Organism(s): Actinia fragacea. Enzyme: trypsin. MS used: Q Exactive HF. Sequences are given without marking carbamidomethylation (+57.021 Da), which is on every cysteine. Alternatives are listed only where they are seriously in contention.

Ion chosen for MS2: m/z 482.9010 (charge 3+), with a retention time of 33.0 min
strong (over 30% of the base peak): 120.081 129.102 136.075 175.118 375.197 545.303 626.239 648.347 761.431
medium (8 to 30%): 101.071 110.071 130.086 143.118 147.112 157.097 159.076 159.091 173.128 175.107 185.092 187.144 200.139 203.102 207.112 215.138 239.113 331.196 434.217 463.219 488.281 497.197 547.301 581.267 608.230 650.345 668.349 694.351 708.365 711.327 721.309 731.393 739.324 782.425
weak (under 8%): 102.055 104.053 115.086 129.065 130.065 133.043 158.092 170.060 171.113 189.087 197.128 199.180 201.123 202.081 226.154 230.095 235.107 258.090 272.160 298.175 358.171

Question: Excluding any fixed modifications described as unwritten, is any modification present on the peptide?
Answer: No, nothing to report.

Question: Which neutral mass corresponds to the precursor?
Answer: 1445.681 Da, calculated as (m/z − 1.00728) × 3.

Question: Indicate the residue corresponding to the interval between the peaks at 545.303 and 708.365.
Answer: A gap of 163.062 fits tyrosine (Y), residue mass 163.063.

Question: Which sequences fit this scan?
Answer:
- HTEEELYGIAER (confidence 0.99)

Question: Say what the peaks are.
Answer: y1 +R at 175.118, y3 +AE at 375.197, y4 +I at 488.281, y5 +G at 545.303, y6 +Y at 708.365, b2 +HT at 239.113, b4 +EE at 497.197, b5 +E at 626.239, b6 +L at 739.324, y1-NH3 at 158.092, y3-NH3 at 358.171, b5-H2O at 608.230, b6-H2O at 721.309, a6 at 711.327, internal ELYG at 463.219, Imm-E at 102.055, Imm-H at 110.071, Imm-Y at 136.075

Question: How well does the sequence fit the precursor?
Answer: +1.7 ppm, based on a calculated m/z of 482.9002.

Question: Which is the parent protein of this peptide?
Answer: Failed axon connections homolog (LOC116300836, A0A6P8IG45, Actinia tenebrosa), residues 155 to 166.

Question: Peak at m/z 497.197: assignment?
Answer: m/z 497.197 corresponds to b4, i.e. the first 4 residues (HTEE), charge 1+.

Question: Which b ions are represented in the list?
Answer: b2, b4, b5 and b6.